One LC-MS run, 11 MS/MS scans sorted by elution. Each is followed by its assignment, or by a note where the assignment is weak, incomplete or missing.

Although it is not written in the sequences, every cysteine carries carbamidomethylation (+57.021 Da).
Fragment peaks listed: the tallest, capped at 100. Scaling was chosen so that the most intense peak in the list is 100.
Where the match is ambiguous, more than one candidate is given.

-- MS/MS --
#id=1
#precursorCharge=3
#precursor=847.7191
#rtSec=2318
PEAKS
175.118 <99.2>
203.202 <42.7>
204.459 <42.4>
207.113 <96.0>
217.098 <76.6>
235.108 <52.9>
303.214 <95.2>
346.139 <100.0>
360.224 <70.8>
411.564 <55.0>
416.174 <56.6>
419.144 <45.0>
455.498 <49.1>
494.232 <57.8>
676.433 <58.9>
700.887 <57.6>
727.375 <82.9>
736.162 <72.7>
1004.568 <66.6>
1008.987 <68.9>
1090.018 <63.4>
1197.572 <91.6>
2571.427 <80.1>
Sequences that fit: {"FSECFETADQKEGM[Oxidation]TAFLEKR at M+1": "strong"}
Elemental formula: C109H166N28O38S2 | Share of listed intensity explained: 46% | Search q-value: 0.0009
Labelled peaks:
- 175.118: y1
- 303.214: y2
- 727.375: y12++
- 1008.987: y17++
- 235.108: b2
- 217.098: b2-H2O
- 346.139: b3-H2O
- 207.113: a2
- 416.174: internal TADQ

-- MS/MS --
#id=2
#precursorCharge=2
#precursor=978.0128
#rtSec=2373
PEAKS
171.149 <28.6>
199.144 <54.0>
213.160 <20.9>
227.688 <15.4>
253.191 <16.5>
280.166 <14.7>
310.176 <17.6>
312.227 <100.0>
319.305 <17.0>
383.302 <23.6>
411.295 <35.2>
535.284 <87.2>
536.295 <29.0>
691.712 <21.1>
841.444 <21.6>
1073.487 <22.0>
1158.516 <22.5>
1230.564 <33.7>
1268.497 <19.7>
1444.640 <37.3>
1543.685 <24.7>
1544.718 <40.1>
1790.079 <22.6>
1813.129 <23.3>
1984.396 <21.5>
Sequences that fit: {"VVLVVNTATGCGFTPQYK at M+1": "strong"}
Elemental formula: C88H140N22O26S | Share of listed intensity explained: 55% | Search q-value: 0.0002
Labelled peaks:
- 310.176: y2
- 535.284: y4
- 1158.516: y10
- 1444.640: y13
- 199.144: b2
- 312.227: b3
- 411.295: b4
- 171.149: a2
- 383.302: a4
- 213.160: internal VL

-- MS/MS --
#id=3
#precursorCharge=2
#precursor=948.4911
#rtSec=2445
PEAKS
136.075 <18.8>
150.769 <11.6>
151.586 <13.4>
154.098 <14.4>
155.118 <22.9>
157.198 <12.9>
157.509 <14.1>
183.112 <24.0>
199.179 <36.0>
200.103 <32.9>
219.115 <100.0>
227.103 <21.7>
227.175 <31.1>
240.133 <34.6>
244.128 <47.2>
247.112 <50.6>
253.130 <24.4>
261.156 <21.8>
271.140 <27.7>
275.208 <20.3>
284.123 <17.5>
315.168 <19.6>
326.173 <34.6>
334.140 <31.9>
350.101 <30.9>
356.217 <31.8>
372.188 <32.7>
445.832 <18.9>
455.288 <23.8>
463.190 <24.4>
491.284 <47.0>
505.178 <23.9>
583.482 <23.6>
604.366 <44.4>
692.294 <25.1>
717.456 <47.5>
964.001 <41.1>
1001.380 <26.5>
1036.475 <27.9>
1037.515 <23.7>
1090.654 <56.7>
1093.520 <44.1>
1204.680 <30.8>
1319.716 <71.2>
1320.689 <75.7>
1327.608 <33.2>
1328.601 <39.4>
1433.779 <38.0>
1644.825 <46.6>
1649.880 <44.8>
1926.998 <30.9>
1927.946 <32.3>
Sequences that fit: {"M[Oxidation]VSELDN[Deamidated]PYILITDKK": "very weak"}
Labelled peaks:
- 275.208: y2
- 491.284: y4
- 604.366: y5
- 717.456: y6
- 1090.654: y9
- 1320.689: y11
- 1433.779: y12
- 1649.880: y14
- 247.112: b2
- 334.140: b3
- 463.190: b4
- 183.112: b2-CH4SO
- 219.115: a2
- 136.075: imm(Y)

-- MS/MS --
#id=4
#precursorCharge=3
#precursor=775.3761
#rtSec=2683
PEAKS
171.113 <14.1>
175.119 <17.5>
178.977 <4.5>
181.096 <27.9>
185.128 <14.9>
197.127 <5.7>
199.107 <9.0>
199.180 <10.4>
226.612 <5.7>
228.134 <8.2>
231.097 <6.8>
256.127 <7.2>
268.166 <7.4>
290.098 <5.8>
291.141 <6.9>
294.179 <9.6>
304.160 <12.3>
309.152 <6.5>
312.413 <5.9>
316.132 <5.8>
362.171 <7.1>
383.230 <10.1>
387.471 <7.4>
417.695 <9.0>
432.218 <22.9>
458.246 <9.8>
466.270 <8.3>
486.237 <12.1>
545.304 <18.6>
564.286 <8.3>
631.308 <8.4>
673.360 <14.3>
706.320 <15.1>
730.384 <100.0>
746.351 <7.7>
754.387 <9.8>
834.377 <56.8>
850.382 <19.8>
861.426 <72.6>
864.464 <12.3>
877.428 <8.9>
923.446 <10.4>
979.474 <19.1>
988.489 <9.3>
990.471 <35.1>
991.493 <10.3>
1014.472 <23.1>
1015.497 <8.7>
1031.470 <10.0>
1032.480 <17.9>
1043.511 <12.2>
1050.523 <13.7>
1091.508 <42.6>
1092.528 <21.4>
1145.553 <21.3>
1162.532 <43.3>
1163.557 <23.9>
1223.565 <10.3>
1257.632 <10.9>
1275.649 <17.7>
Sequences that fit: {"MPSAVGYQPTLQTEM[Oxidation]GALQER at M+1": "strong"}
Elemental formula: C98H159N27O34S2 | Share of listed intensity explained: 26% | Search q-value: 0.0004
Labelled peaks:
- 175.119: y1
- 304.160: y2
- 432.218: y3
- 545.304: y4
- 673.360: y6
- 316.132: b3
- 486.237: b5
- 706.320: b7
- 834.377: b8
- 1032.480: b10
- 1145.553: b11
- 1014.472: b10-H2O
- 228.134: internal AVG
- 256.127: internal PSA

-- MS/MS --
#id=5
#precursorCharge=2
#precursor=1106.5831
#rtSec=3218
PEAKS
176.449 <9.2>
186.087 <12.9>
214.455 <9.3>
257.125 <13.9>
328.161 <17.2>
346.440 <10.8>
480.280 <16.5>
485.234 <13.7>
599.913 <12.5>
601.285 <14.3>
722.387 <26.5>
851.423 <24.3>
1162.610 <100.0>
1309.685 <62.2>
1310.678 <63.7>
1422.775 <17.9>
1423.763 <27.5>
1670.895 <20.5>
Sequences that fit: {"VAGQANTFIFPTIEAGNLGYK at M+1": "strong"}
Elemental formula: C102H155N25O30 | Share of listed intensity explained: 79% | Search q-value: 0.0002
Labelled peaks:
- 480.280: y4
- 722.387: y7
- 851.423: y8
- 1162.610: y11
- 1309.685: y12
- 1422.775: y13
- 1670.895: y15
- 186.087: internal GQ
- 257.125: internal AGQ
- 328.161: internal AGQA
- 1310.678: y12 isotope

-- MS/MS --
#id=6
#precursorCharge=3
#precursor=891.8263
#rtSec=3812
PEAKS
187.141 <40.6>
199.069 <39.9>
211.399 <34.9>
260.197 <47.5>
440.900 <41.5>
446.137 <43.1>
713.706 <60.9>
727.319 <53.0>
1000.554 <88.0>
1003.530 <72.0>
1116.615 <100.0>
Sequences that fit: {"KAM[Oxidation]LQDIAILTGGQVISEEVGLELK at M+2": "weak"}
Labelled peaks:
- 260.197: y2
- 1003.530: y9
- 1116.615: y10
- 1000.554: b9

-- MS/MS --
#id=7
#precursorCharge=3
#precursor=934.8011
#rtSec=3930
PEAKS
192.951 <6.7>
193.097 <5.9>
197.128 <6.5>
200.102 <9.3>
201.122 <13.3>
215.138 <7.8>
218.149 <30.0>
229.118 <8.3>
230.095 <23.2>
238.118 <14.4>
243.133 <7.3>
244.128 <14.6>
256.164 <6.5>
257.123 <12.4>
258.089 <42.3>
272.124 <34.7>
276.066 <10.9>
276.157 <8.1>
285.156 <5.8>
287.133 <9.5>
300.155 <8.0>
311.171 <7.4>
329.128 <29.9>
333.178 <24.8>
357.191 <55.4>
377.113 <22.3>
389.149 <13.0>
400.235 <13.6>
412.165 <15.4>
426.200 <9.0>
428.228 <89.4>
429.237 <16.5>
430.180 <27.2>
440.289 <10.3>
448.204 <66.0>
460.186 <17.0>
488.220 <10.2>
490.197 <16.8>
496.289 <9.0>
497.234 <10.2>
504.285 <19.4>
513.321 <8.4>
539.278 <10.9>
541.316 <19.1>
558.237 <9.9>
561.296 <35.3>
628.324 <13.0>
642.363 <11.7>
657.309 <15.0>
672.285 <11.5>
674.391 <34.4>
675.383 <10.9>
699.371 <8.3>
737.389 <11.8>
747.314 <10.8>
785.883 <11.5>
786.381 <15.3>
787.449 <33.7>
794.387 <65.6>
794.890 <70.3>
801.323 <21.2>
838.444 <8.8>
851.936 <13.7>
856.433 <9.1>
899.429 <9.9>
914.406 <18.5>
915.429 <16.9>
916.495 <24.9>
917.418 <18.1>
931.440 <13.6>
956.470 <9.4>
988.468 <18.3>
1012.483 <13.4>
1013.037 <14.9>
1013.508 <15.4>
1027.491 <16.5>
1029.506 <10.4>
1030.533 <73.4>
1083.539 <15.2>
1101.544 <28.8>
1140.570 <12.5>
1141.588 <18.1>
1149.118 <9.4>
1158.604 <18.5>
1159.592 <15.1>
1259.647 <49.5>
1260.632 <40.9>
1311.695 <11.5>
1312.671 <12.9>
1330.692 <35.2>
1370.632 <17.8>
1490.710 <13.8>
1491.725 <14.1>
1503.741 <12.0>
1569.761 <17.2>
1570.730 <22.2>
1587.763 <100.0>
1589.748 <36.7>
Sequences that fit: {"GIWAITCDLALPCATQNELLIDDAK at M+1": "very strong"}
Elemental formula: C122H197N31O40S2 | Share of listed intensity explained: 65% | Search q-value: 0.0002
Labelled peaks:
- 218.149: y2
- 333.178: y3
- 448.204: y4
- 561.296: y5
- 787.449: y7
- 916.495: y8
- 1030.533: y9
- 1158.604: y10
- 1259.647: y11
- 1330.692: y12
- 1490.710: y13
- 1587.763: y14
- 794.387: y14++
- 357.191: b3
- 428.228: b4
- 541.316: b5
- 642.363: b6
- 917.418: b8
- 1101.544: b10
- 1311.695: b12
- 201.122: y2-NH3
- 1013.508: y9-NH3
- 1140.570: y10-H2O
- 1141.588: y10-NH3
- 1312.671: y12-H2O
- 1569.761: y14-H2O
- 1570.730: y14-NH3
- 785.883: y14-NH3++
- 1012.483: b9-H2O
- 1083.539: b10-H2O
- 400.235: a4
- 513.321: a5
- 197.128: internal IT-H2O
- 215.138: internal IT
- 229.118: internal DL
- 230.095: internal PC-CO
- 243.133: internal EL
- 258.089: internal PC
- 276.066: internal CD
- 300.155: internal DLA
- 329.128: internal PCA
- 377.113: internal TCD
- 389.149: internal CDL
- 460.186: internal CDLA
- 490.197: internal ITCD
- 558.237: internal PCATQ
- 786.381: y14-NH3++ isotope
- 794.890: y14++ isotope
- 1491.725: y13 isotope

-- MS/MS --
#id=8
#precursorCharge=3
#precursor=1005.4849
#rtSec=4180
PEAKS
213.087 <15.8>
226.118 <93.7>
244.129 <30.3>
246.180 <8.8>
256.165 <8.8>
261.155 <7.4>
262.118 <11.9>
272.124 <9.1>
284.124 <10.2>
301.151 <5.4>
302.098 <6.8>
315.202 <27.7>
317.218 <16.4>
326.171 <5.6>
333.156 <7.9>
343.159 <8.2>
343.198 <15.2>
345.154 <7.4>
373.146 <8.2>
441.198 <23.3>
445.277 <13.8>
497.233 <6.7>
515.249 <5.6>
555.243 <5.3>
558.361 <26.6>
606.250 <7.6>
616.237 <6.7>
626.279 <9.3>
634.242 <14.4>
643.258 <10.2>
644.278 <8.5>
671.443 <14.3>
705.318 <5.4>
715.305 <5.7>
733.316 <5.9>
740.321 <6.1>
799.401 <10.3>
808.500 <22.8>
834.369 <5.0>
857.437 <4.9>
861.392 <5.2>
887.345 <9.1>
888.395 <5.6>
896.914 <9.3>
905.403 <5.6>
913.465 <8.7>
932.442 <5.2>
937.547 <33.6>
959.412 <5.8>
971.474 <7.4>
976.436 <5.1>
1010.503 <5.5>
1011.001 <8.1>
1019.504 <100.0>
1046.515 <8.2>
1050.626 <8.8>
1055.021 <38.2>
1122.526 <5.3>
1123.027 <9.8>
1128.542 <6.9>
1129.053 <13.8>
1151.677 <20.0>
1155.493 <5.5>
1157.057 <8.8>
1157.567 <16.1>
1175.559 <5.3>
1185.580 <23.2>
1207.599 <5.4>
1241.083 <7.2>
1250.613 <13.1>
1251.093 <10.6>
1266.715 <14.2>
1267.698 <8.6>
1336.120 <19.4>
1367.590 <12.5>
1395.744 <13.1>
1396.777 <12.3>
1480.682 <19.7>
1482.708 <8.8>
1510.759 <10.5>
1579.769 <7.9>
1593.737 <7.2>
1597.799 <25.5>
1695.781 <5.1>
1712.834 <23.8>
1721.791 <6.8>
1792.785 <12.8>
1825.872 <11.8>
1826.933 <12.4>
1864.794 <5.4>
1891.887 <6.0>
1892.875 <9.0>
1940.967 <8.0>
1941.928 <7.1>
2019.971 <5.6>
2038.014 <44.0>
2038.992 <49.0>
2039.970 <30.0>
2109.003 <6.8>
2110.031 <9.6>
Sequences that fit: {"ATAVGDEGGFAPDLDSDEDTIEHILQAVK at M+1": "very strong"}
Elemental formula: C129H201N33O50 | Share of listed intensity explained: 68% | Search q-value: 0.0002
Labelled peaks:
- 246.180: y2
- 317.218: y3
- 445.277: y4
- 558.361: y5
- 671.443: y6
- 808.500: y7
- 937.547: y8
- 1050.626: y9
- 1151.677: y10
- 1266.715: y11
- 1395.744: y12
- 1510.759: y13
- 1597.799: y14
- 799.401: y14++
- 1712.834: y15
- 913.465: y16++
- 1940.967: y17
- 2038.014: y18
- 1019.504: y18++
- 2109.003: y19
- 1055.021: y19++
- 1128.542: y20++
- 1157.057: y21++
- 1185.580: y22++
- 1336.120: y25++
- 244.129: b3
- 343.198: b4
- 515.249: b6
- 644.278: b7
- 905.403: b10
- 976.436: b11
- 1579.769: y14-H2O
- 1695.781: y15-NH3
- 2019.971: y18-H2O
- 1010.503: y18-H2O++
- 1011.001: y18-NH3++
- 1046.515: y19-NH3++
- 1241.083: y23-H2O++
- 226.118: b3-H2O
- 497.233: b6-H2O
- 626.279: b7-H2O
- 740.321: b9-H2O
- 315.202: a4
- 213.087: internal PD
- 262.118: internal GGF
- 272.124: internal VGD
- 284.124: internal APD
- 302.098: internal GDE
- 326.171: internal PDL
- 333.156: internal GGFA
- 343.159: internal AVGD
- 441.198: internal PDLD
- 643.258: internal PDLDSD
- 1129.053: y20++ isotope
- 1157.567: y21++ isotope

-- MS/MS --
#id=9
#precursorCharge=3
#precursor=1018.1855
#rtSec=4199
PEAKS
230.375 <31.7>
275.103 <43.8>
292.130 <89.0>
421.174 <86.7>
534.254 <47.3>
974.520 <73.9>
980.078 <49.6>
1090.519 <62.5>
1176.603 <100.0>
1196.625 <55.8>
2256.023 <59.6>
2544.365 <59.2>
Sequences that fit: {"YQELQDIIAILGM[Oxidation]EELSDEDKLTVNR at M+1": "weak"}
Labelled peaks:
- 974.520: y8
- 1176.603: y10
- 292.130: b2
- 421.174: b3
- 534.254: b4
- 275.103: b2-NH3

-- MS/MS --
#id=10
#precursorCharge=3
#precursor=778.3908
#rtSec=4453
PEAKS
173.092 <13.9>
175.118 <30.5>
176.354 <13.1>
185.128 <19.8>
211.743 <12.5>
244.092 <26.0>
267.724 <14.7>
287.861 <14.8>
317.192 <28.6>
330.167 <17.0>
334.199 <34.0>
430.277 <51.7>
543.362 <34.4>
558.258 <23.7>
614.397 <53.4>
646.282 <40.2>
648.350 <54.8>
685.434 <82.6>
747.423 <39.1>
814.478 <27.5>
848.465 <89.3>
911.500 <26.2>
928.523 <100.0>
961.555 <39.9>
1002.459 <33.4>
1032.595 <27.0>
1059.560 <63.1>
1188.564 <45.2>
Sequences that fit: {"GTPGFTGADLENLMNEAALLAAR at M+1": "moderate", "GTPGFTGADLEN[Deamidated]LMNEAALLAAR": "very weak"}
Labelled peaks under the best match:
- 175.118: y1
- 317.192: y3
- 430.277: y4
- 543.362: y5
- 614.397: y6
- 685.434: y7
- 814.478: y8
- 928.523: y9
- 1059.560: y10
- 911.500: y9-NH3
- 185.128: internal AL
- 244.092: internal EN

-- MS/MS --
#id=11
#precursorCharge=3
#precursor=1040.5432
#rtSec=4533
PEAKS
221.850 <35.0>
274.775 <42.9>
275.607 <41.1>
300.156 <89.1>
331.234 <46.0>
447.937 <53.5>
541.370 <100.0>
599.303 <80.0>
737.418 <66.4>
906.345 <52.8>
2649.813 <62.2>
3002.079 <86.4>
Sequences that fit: {"DAIAEVIQGTDLLFVTAGM[Oxidation]GGGTGSGAAPIIAK at M+2": "weak"}
Labelled peaks:
- 331.234: y3
- 541.370: y5
- 300.156: b3
- 599.303: b6

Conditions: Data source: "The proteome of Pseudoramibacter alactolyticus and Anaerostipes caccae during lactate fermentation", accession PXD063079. The study covers Anaerostipes caccae and Pseudoramibacter alactolyticus. The sample: material: cells; time: mid-exponential phase. Proteolysis: trypsin. MS2 spectra: HCD, acquired on Q Exactive.